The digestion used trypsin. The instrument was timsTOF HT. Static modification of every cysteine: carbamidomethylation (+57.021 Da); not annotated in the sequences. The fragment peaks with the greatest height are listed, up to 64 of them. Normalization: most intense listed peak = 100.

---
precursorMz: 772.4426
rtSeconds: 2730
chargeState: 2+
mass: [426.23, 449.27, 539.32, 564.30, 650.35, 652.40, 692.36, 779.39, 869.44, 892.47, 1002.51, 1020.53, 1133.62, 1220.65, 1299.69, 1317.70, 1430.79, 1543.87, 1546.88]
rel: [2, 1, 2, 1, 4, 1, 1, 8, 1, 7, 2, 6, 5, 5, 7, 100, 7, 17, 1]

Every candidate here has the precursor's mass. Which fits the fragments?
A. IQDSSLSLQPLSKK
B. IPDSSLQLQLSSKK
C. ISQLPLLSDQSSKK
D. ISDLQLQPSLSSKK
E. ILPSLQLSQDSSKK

E - ILPSLQLSQDSSKK. b and y ion matches: 1 for A, 2 for B, 7 for C, 2 for D and 11 for E.

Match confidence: confident
Peak identities: 426.23 internal PSLQ, 449.27 y4, 539.32 internal PSLQL, 564.30 y5, 650.35 y12-H2O++, 652.40 b6, 692.36 y6, 779.39 y7, 892.47 y8, 1002.51 y9-H2O, 1020.53 y9, 1133.62 y10, 1220.65 y11, 1299.69 y12-H2O, 1317.70 y12, 1430.79 y13, 1543.87 precursor